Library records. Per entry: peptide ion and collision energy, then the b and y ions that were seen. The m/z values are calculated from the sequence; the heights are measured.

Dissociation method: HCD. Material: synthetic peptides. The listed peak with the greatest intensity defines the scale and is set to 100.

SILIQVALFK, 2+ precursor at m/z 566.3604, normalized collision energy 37
147.113 = 34 = y1
201.123 = 100 = b2
294.181 = 37 = y2
314.207 = 29 = b3
407.265 = 27 = y3
478.302 = 31 = y4
577.371 = 29 = y5
705.429 = 42 = y6
818.513 = 39 = y7
931.598 = 38 = y8

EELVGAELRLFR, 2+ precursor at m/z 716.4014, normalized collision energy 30
175.119 = 62 = y1
259.092 = 67 = b2
322.187 = 8 = y2
372.177 = 52 = b3
435.271 = 13 = y3
452.772 = 5 = y7++
471.245 = 7 = b4
481.283 = 12 = y8++
528.266 = 3 = b5
530.817 = 19 = y9++
587.359 = 100 = y10++
591.373 = 3 = y4
599.304 = 3 = b6
651.880 = 57 = y11++
704.457 = 22 = y5
728.346 = 5 = b7
833.499 = 5 = y6
904.536 = 5 = y7
961.558 = 27 = y8
997.531 = 5 = b9
1060.626 = 13 = y9
1110.615 = 6 = b10
1173.710 = 3 = y10
1257.684 = 25 = b11

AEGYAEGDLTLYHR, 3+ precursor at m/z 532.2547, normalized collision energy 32
175.119 = 30 = y1
201.087 = 100 = b2
238.124 = 4 = y3++
258.108 = 37 = b3
294.666 = 5 = y4++
312.178 = 30 = y2
345.190 = 7 = y5++
401.732 = 11 = y6++
421.172 = 8 = b4
459.246 = 4 = y7++
475.241 = 64 = y3
487.756 = 29 = y8++
552.278 = 24 = y9++
587.796 = 50 = y10++
588.325 = 64 = y4
669.328 = 11 = y11++
689.373 = 72 = y5
697.839 = 28 = y12++
802.457 = 40 = y6
917.484 = 22 = y7
974.505 = 83 = y8
1103.548 = 37 = y9
1174.585 = 26 = y10

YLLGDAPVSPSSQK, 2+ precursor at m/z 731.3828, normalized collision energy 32
147.113 = 3 = y1
275.171 = 5 = y2
277.155 = 100 = b2
362.203 = 7 = y3
390.239 = 5 = b3
415.224 = 13 = y8++
447.260 = 2 = b4
449.235 = 3 = y4
450.743 = 2 = y9++
546.288 = 66 = y5
562.287 = 4 = b5
593.309 = 2 = y12++
633.320 = 47 = y6
633.324 = 47 = b6
649.851 = 1 = y13++
730.377 = 1 = b7
732.389 = 6 = y7
829.441 = 89 = y8
829.445 = 89 = b8
900.479 = 28 = y9
916.477 = 1 = b9
1015.505 = 11 = y10
1072.527 = 44 = y11
1185.611 = 30 = y12
1298.695 = 1 = y13

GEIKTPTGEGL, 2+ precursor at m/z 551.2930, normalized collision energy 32
132.102 = 73 = y1
187.071 = 64 = b2
189.123 = 100 = y2
300.155 = 18 = b3
428.250 = 12 = b4
529.298 = 26 = b5
573.288 = 32 = y6
674.336 = 25 = y7
727.398 = 24 = b7
784.420 = 29 = b8
802.430 = 58 = y8
913.463 = 32 = b9
915.515 = 31 = y9
970.484 = 30 = b10

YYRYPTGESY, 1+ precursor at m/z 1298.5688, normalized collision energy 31
269.113 = 9 = y2
327.134 = 25 = b2
483.235 = 100 = b3
556.225 = 8 = y5
646.298 = 29 = b4
653.278 = 100 = y6
816.341 = 29 = y7
972.442 = 6 = y8
1030.463 = 17 = b8
1135.505 = 34 = y9

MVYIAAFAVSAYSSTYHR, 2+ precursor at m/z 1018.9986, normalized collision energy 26
175.119 = 23 = y1
231.116 = 10 = b2
312.178 = 6 = y2
394.180 = 46 = b3
475.241 = 4 = y3
507.264 = 16 = b4
536.246 = 5 = y9++
576.289 = 4 = y4
578.301 = 26 = b5
649.338 = 37 = b6
663.321 = 6 = y5
750.353 = 31 = y6
765.870 = 5 = y14++
796.406 = 27 = b7
822.412 = 13 = y15++
867.443 = 37 = b8
903.944 = 23 = y16++
913.416 = 38 = y7
966.512 = 30 = b9
984.453 = 39 = y8
1071.485 = 100 = y9
1170.554 = 54 = y10
1241.591 = 61 = y11
1388.659 = 54 = y12
1459.696 = 29 = y13
1530.734 = 24 = y14

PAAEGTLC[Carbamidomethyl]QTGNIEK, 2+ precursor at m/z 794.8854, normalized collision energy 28
147.113 = 36 = y1
169.097 = 84 = b2
240.134 = 79 = b3
276.155 = 35 = y2
369.177 = 78 = b4
389.239 = 16 = y3
426.198 = 16 = b5
503.282 = 15 = y4
527.246 = 29 = b6
560.304 = 33 = y5
640.330 = 31 = b7
661.352 = 40 = y6
710.840 = 22 = y13++
789.410 = 27 = y7
800.361 = 16 = b8
949.441 = 90 = y8
1029.467 = 17 = b10
1062.525 = 73 = y9
1163.573 = 40 = y10
1200.531 = 14 = b12
1220.594 = 100 = y11
1349.637 = 46 = y12
1420.674 = 62 = y13
1442.658 = 18 = b14
1491.711 = 20 = y14

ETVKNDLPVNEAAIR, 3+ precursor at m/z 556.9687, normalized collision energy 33
175.119 = 13 = y1
231.098 = 3 = b2
280.164 = 1 = y5++
288.203 = 4 = y2
330.166 = 1 = b3
337.185 = 1 = y6++
344.169 = 2 = b6++
359.240 = 13 = y3
386.719 = 5 = y7++
400.711 = 1 = b7++
430.277 = 36 = y4
435.246 = 20 = y8++
449.237 = 3 = b8++
458.261 = 1 = b4
559.320 = 21 = y5
572.304 = 2 = b5
620.314 = 1 = b11++
673.363 = 100 = y6
687.331 = 26 = b6
772.431 = 31 = y7
800.415 = 29 = b7
869.484 = 38 = y8
996.536 = 2 = b9

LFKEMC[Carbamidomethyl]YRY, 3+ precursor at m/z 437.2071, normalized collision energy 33
182.081 = 4 = y1
261.160 = 1 = b2
338.182 = 10 = y2
501.246 = 17 = y3
518.297 = 3 = b4
525.231 = 34 = y7++
598.765 = 12 = y8++
661.276 = 28 = y4
792.317 = 47 = y5
921.359 = 100 = y6
1049.454 = 4 = y7

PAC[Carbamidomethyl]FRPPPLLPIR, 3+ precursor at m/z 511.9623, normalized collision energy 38
169.097 = 10 = b2
175.119 = 100 = y1
316.652 = 5 = b5++
365.179 = 10 = b6++
385.256 = 13 = y3
403.268 = 4 = y7++
413.705 = 8 = b7++
451.795 = 4 = y8++
462.231 = 2 = b8++
498.340 = 7 = y4
603.380 = 6 = y10++
611.424 = 4 = y5
632.297 = 3 = b5
683.395 = 26 = y11++
708.477 = 7 = y6
718.913 = 45 = y12++
902.582 = 17 = y8

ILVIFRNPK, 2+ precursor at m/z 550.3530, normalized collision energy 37
147.113 = 9 = y1
227.175 = 100 = b2
244.166 = 14 = y2
326.244 = 16 = b3
331.193 = 2 = y5++
358.208 = 6 = y3
387.735 = 15 = y6++
437.269 = 27 = y7++
439.328 = 1 = b4
493.811 = 20 = y8++
514.310 = 10 = y4
586.396 = 1 = b5
661.378 = 54 = y5
742.497 = 3 = b6
774.462 = 80 = y6
873.531 = 99 = y7
986.615 = 21 = y8

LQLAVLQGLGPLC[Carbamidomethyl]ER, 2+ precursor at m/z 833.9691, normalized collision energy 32
175.119 = 9 = y1
242.150 = 86 = b2
304.162 = 5 = y2
355.234 = 40 = b3
426.271 = 30 = b4
464.192 = 9 = y3
525.340 = 23 = b5
571.803 = 1 = y10++
577.276 = 1 = y4
638.424 = 6 = b6
674.329 = 29 = y5
731.350 = 74 = y6
766.482 = 2 = b7
823.504 = 6 = b8
844.435 = 19 = y7
901.456 = 100 = y8
936.588 = 1 = b9
993.609 = 1 = b10
1029.515 = 71 = y9
1142.599 = 99 = y10
1241.667 = 44 = y11
1312.704 = 33 = y12
1425.788 = 29 = y13